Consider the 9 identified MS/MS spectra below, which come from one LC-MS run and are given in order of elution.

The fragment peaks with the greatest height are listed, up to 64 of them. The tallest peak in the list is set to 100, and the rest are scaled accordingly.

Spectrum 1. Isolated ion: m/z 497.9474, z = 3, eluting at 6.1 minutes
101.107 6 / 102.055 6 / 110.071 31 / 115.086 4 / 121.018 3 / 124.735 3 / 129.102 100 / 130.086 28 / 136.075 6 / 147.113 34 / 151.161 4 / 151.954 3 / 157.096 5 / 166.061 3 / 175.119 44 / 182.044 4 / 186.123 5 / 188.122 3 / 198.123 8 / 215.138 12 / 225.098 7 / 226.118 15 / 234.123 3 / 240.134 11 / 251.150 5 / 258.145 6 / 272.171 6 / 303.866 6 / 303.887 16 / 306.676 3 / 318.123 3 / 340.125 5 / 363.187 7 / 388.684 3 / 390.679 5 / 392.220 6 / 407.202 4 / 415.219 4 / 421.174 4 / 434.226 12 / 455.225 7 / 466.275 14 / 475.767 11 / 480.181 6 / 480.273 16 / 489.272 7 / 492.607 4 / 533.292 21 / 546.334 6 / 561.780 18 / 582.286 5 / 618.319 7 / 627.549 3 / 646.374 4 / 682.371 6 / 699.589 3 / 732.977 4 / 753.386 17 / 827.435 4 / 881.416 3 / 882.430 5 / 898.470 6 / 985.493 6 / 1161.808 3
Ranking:
#1 KKIHSDHLVASEK, probability 99%
Interpreted peaks:
mz,ion
147.113,y1
363.187,y3
434.226,y4
533.292,y5
646.374,y6
392.220,y7^2+
898.470,y8
985.493,y9
561.780,y10^2+
618.319,y11^2+
682.371,y12^2+
129.102,b2^2+
480.273,b8^2+
130.086,y1-NH3
258.145,y2-H2O
415.219,b7-NH3^2+
101.107,a1
225.098,HS internal
251.150,IH internal
340.125,HSD internal
466.275,KIHS internal
102.055,imm E
110.071,imm H

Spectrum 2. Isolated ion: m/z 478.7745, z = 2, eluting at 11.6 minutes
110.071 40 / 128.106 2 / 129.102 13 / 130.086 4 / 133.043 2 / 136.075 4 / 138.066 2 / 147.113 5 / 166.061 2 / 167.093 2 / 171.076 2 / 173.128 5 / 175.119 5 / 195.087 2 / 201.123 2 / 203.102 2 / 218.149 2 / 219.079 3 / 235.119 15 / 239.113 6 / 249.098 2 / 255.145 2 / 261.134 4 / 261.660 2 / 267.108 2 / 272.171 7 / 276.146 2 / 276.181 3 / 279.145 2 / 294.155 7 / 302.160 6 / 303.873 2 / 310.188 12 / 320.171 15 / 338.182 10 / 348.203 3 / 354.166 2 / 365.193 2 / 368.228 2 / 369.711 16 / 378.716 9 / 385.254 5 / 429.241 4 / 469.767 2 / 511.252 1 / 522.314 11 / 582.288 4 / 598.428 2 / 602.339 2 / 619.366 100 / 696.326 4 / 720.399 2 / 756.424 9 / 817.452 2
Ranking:
#1 VTHPHLPR, probability 99%
Interpreted peaks:
mz,ion
175.119,y1
272.171,y2
385.254,y3
522.314,y4
261.660,y4^2+
619.366,y5
310.188,y5^2+
756.424,y6
378.716,y6^2+
429.241,y7^2+
201.123,b2
338.182,b3
255.145,y2-NH3
368.228,y3-NH3
602.339,y5-NH3
320.171,b3-H2O
173.128,a2
469.767,precursor-H2O^2+
235.119,HP internal
239.113,TH internal
348.203,PHL internal
110.071,imm H

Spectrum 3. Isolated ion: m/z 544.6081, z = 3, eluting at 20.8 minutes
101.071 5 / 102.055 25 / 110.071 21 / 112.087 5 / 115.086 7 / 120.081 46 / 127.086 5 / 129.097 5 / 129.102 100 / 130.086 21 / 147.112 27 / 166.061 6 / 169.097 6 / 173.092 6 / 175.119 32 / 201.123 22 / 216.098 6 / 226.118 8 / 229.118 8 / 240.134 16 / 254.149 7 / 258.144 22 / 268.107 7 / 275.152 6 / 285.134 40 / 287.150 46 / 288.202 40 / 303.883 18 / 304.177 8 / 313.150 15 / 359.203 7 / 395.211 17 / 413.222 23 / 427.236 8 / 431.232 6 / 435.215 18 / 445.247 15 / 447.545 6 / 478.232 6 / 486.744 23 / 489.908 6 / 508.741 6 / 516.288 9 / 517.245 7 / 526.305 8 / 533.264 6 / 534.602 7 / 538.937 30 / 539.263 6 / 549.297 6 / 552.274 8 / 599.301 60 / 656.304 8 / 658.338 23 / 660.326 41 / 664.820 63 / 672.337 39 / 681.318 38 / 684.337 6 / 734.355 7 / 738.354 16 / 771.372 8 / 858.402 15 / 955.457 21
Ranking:
#1 FRMPQPSSGRESPR, probability 90%
Interpreted peaks:
mz,ion
175.119,y1
359.203,y3
486.744,y9^2+
599.301,y11^2+
664.820,y12^2+
304.177,b2
435.215,b3
660.326,b5
684.337,y6-NH3
771.372,y7-NH3
858.402,y8-NH3
955.457,y9-NH3
478.232,y9-NH3^2+
656.304,y12-NH3^2+
734.355,y13-NH3^2+
287.150,b2-NH3
313.150,QPS internal
101.071,imm Q
102.055,imm E
112.087,imm R-NH3
120.081,imm F

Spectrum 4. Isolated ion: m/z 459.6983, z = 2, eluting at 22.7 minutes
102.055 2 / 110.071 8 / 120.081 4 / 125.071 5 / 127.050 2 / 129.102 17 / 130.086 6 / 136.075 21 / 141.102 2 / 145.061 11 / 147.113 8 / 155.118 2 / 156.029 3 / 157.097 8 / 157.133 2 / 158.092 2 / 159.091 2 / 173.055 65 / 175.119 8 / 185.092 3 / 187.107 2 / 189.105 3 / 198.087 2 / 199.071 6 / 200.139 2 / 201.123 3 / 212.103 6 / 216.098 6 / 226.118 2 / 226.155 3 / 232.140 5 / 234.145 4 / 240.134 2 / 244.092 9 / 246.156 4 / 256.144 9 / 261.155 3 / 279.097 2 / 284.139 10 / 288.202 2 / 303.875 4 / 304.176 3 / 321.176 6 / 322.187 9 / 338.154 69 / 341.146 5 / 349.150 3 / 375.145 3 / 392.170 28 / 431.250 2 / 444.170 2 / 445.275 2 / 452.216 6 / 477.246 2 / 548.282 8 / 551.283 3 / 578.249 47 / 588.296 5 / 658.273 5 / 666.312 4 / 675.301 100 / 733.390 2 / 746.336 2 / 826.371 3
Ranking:
#1 DGAPWC(cam)GR, probability 99%
Interpreted peaks:
mz,ion
175.119,y1
232.140,y2
392.170,y3
578.249,y4
675.301,y5
338.154,y5^2+
746.336,y6
173.055,b2
244.092,b3
341.146,b4
158.092,y1-NH3
375.145,y3-NH3
658.273,y5-NH3
145.061,a2
216.098,a3
226.118,GAP internal
256.144,PW-CO internal
284.139,PW internal
444.170,PWC(cam) internal
159.091,imm W

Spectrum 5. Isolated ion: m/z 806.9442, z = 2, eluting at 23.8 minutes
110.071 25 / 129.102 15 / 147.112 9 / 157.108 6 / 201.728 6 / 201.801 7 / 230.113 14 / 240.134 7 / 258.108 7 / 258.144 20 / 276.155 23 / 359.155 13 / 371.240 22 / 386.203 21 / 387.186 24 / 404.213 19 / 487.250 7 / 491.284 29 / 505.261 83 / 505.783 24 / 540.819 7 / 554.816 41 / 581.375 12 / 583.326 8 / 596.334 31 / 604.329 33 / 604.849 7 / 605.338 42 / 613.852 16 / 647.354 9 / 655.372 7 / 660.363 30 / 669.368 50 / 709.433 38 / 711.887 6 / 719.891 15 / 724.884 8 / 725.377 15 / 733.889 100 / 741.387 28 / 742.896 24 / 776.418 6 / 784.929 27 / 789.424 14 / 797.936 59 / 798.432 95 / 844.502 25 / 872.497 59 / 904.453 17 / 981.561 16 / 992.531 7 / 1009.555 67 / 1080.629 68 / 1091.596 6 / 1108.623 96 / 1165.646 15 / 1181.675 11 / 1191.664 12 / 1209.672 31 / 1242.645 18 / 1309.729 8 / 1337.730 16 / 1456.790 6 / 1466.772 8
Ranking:
#1 RLTPLQYHVTQEK, probability 99%
Interpreted peaks:
mz,ion
147.112,y1
276.155,y2
404.213,y3
505.261,y4
604.329,y5
741.387,y6
904.453,y7
1242.645,y10
371.240,b3
581.375,b5
709.433,b6
872.497,b7
1009.555,b8
1108.623,b9
554.816,b9^2+
1209.672,b10
605.338,b10^2+
1337.730,b11
669.368,b11^2+
1466.772,b12
733.889,b12^2+
129.102,y1-H2O
258.144,y2-H2O
386.203,y3-H2O
387.186,y3-NH3
487.250,y4-H2O
719.891,y12-H2O^2+
992.531,b8-NH3
1091.596,b9-NH3
1191.664,b10-H2O
596.334,b10-H2O^2+
660.363,b11-H2O^2+
724.884,b12-H2O^2+
725.377,b12-NH3^2+
844.502,a7
981.561,a8
1080.629,a9
1181.675,a10
1309.729,a11
797.936,precursor-H2O^2+
798.432,precursor-NH3^2+
230.113,TQ internal
258.108,QE internal
359.155,TQE internal
110.071,imm H

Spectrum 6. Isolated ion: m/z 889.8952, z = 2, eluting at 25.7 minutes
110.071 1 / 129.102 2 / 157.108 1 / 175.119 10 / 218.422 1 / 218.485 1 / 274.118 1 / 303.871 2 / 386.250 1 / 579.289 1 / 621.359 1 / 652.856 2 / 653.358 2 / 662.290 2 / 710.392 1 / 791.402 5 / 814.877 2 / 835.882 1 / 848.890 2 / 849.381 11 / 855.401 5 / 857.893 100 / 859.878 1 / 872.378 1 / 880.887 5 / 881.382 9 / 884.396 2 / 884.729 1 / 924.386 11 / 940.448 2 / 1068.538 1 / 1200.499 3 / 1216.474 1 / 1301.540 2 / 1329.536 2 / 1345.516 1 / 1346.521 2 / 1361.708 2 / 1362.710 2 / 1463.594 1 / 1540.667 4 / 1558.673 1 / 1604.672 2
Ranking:
#1 RMTGSEFDFEEM(ox)KR, probability 90%
Interpreted peaks:
mz,ion
175.119,y1
579.289,y4
855.401,y6
662.290,b6
924.386,b8
1200.499,b10
1329.536,b11
1604.672,b13
157.108,y1-H2O
386.250,y3-CH4SO
791.402,y6-CH4SO
1558.673,y13-CH4SO
1540.667,b13-CH4SO
1301.540,a11
857.893,precursor-CH4SO^2+
880.887,precursor-H2O^2+
881.382,precursor-NH3^2+

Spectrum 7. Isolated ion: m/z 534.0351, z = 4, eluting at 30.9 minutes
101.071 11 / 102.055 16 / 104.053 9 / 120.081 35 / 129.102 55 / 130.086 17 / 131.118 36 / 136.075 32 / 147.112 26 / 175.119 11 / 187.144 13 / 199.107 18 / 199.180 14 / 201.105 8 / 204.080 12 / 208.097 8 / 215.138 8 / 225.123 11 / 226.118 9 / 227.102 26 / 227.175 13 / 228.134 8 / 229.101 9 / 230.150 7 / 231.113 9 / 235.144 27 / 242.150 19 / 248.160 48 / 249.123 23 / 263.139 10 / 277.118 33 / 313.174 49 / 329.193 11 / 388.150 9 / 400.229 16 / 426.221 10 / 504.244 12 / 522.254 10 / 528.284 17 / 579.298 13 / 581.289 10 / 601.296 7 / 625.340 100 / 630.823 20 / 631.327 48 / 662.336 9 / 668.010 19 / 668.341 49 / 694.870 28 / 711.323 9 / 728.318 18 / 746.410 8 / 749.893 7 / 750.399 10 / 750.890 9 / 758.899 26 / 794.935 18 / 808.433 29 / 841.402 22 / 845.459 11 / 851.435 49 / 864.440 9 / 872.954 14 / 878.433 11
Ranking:
#1 LQFEVQKVDRPVDTTETK, probability 99%
Interpreted peaks:
mz,ion
147.112,y1
248.160,y2
579.298,y5
581.289,y10^2+
630.823,y11^2+
694.870,y12^2+
758.899,y13^2+
808.433,y14^2+
872.954,y15^2+
631.327,y16^3+
242.150,b2
129.102,y1-H2O
130.086,y1-NH3
230.150,y2-H2O
231.113,y4-NH3^2+
749.893,y13-H2O^2+
864.440,y15-NH3^2+
225.123,b2-NH3
504.244,QFEV internal
101.071,imm Q
102.055,imm E
120.081,imm F
750.399,y13-H2O^2+ isotope

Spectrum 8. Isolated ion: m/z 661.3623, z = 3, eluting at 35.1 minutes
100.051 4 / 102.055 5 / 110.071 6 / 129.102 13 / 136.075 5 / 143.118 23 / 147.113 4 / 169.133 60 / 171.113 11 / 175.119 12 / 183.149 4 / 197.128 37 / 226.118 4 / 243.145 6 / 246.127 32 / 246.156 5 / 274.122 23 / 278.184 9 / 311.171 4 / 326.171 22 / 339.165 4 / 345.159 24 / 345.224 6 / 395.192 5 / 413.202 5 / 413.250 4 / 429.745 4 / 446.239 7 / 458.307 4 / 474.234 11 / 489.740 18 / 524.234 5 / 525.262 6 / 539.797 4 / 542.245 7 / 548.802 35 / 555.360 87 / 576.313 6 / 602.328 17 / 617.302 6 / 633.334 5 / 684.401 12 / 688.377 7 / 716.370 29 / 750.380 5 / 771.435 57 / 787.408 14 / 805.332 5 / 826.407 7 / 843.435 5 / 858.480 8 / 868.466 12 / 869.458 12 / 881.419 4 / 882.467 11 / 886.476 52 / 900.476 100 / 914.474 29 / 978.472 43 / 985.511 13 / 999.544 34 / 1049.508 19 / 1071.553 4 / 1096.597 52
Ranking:
#1 AVNKYGPGVPVESEPIVAR, probability 99%
Interpreted peaks:
mz,ion
175.119,y1
246.156,y2
345.224,y3
458.307,y4
555.360,y5
278.184,y5^2+
684.401,y6
771.435,y7
900.476,y8
999.544,y9
1096.597,y10
548.802,y10^2+
171.113,b2
413.250,b4
576.313,b5
633.334,b6
787.408,b8
886.476,b9
882.467,y8-H2O
539.797,y10-H2O^2+
868.466,b9-H2O
869.458,b9-NH3
143.118,a2
858.480,a9
169.133,VP-CO internal
197.128,VP internal
243.145,NK internal
311.171,GPGV internal
326.171,PVE internal
413.202,PVES internal
446.239,KYGP internal
542.245,PVESE internal
102.055,imm E
136.075,imm Y
Looks chimeric with: C(cam)LAPMM(ox)SEVIR, charge 2, m/z 661.82; its peaks: b2 274.122, b3 345.159, y6 750.380, y7 881.419, y8 978.472, y9 1049.508

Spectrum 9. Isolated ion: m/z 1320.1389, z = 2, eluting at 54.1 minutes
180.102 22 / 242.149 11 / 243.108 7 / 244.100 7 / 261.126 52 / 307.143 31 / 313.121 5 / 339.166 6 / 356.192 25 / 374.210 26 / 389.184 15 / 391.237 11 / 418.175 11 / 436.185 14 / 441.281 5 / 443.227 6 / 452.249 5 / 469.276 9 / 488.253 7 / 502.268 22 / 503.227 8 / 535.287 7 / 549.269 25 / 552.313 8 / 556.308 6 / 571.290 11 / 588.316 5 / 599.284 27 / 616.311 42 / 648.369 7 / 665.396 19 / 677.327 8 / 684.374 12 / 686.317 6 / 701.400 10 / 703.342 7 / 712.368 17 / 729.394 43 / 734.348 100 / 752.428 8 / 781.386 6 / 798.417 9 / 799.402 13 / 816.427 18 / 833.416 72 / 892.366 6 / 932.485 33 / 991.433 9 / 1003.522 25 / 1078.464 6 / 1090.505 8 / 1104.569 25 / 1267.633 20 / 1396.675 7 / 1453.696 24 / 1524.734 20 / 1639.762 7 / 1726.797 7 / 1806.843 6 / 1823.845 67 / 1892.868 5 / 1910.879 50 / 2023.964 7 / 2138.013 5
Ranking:
#1 LM(ox)LQNISPSDAGEYTAVVGQLEC(cam)K, probability 99%
Interpreted peaks:
mz,ion
307.143,y2
436.185,y3
549.269,y4
677.327,y5
734.348,y6
833.416,y7
932.485,y8
1003.522,y9
1104.569,y10
1267.633,y11
1396.675,y12
1453.696,y13
1524.734,y14
1639.762,y15
1726.797,y16
1823.845,y17
1910.879,y18
2023.964,y19
2138.013,y20
261.126,b2
374.210,b3
502.268,b4
616.311,b5
729.394,b6
816.427,b7
1806.843,b17
418.175,y3-H2O
1892.868,y18-H2O
552.313,b5-CH4SO
599.284,b5-NH3
665.396,b6-CH4SO
712.368,b6-NH3
752.428,b7-CH4SO
798.417,b7-H2O
799.402,b7-NH3
588.316,a5
701.400,a6
242.149,LQ internal
243.108,QN internal
356.192,LQN internal
389.184,M(ox)LQ internal
443.227,QNIS internal
469.276,LQNI internal
503.227,M(ox)LQN internal

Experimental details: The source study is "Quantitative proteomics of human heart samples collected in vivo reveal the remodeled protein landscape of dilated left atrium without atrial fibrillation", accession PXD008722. Species of origin: Homo sapiens. The sample: material: right atrium biopsy; clinical group: mitral valve regurgitation; fraction: 9. The digest was prepared with trypsin. Fragmentation by HCD; spectra measured on Q Exactive.